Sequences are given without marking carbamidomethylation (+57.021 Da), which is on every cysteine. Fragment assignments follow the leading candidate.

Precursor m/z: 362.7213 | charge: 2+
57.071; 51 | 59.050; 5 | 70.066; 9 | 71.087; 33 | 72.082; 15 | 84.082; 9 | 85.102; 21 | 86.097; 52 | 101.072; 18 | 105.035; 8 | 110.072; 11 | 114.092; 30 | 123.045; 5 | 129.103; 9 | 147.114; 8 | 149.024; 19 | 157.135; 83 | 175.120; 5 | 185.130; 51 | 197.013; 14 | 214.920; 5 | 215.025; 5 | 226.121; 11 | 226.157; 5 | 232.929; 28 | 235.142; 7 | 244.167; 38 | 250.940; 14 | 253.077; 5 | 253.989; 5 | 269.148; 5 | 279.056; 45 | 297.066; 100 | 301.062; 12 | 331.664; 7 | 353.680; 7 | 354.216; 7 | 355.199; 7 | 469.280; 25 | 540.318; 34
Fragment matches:
  147.11 y(1)
  244.17 y(2)
  469.28 y(4)
  235.14 y(4) 2+
  540.32 y(5)
  185.13 b(2)
  129.10 y(1)-H2O
  226.16 y(2)-H2O
  354.22 y(3)-H2O
  355.20 y(3)-NH3
  157.14 a(2)
  70.07 imm P
  84.08 imm K-NH3
  86.10 imm L/I
  101.07 imm Q
Sequence: ALAPQPK, probability 0.95
Chemical formula: C33H57N9O9
Theoretical neutral mass: 723.4279 Da
Precursor error: +0.2 ppm
Matched intensity: 44%
Cleavages seen: 4 of 6
Order not fixed by the main ion series: A1-L2, P4-Q5

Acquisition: Digested with trypsin. These spectra were measured on Q Exactive.